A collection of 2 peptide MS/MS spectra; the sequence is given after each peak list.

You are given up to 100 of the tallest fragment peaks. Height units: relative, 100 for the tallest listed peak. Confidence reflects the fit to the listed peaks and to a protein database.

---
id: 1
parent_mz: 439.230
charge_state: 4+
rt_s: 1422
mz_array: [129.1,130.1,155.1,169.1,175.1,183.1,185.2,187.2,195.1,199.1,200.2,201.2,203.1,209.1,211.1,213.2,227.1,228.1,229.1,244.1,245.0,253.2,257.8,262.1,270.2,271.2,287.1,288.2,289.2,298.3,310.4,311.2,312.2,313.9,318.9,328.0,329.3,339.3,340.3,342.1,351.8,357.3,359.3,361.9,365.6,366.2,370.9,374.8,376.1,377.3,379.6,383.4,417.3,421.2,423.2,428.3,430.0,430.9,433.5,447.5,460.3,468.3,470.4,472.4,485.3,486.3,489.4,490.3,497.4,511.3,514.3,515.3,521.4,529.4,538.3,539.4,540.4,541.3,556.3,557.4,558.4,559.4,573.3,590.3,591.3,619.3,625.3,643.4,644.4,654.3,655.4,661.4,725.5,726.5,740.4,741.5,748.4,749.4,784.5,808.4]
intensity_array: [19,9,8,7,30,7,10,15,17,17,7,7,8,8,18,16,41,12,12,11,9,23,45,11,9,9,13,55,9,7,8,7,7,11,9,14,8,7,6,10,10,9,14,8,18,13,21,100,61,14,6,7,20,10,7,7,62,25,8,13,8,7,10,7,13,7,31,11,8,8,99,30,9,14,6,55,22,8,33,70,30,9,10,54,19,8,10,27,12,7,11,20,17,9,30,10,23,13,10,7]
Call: KVEQAVETEPEPELR, almost certain, 99%
Matched intensity: 28%; Source protein: Apolipoprotein E (APOE, P02649); Protein's organism: Homo sapiens; Observed mass: 1752.891 Da
Peak identities: 175.1 is y1+, 288.2 is y2+, 417.3 is y3+, 209.1 is y3++, 514.3 is y4+, 257.8 is y4++, 643.4 is y5+, 740.4 is y6+, 357.3 is b3+, 485.3 is b4+, 655.4 is b6+, 784.5 is b7+, 270.2 is y2-H2O+, 271.2 is y2-NH3+, 625.3 is y5-H2O+, 339.3 is b3-H2O+, 468.3 is b4-NH3+, 538.3 is b5-H2O+, 329.3 is a3+, 556.3 is b5+ or b10++, 515.3 is y4+ 13C, 644.4 is y5+ 13C, 741.5 is y6+ 13C

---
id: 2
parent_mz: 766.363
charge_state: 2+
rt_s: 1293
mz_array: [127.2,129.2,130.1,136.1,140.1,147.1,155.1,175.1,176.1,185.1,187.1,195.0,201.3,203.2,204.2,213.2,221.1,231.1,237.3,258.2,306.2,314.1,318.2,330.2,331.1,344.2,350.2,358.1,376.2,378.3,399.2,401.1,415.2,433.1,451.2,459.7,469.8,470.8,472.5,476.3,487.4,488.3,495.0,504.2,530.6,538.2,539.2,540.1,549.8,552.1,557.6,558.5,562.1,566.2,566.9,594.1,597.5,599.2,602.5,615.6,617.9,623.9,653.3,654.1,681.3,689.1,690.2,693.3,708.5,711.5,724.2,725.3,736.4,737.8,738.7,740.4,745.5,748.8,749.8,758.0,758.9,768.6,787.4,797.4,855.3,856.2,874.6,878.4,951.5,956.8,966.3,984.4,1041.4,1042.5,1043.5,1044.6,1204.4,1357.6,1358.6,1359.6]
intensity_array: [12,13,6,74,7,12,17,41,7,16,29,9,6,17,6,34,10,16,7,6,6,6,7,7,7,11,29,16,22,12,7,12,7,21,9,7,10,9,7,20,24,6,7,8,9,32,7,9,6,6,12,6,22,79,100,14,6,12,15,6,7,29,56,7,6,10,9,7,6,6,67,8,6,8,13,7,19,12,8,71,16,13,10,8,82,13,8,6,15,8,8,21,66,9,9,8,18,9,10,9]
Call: GPMDASVEEEGVRR, almost certain, 99%
Matched intensity: 17%; Source protein: Cystatin-C (CST3, P01034); Protein's organism: Homo sapiens; Observed mass: 1530.711 Da
Peak identities: 175.1 is y1+, 331.1 is y2+, 487.4 is y4+, 745.5 is y6+, 874.6 is y7+, 566.2 is y10++, 623.9 is y11++, 737.8 is y13++, 155.1 is b2+, 401.1 is b4+, 787.4 is b8+, 1357.6 is b13+, 127.2 is a2+, 258.2 is a3+, 488.3 is y4+ 13C

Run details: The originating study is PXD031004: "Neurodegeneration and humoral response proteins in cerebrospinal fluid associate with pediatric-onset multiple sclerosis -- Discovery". The analysed material came from Homo sapiens. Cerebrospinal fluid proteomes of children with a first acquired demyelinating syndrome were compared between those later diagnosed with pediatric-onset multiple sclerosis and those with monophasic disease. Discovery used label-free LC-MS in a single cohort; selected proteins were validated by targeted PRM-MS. For digestion, trypsin was used. Recorded on Orbitrap Fusion. Fragment tolerance: 0.5 m/z.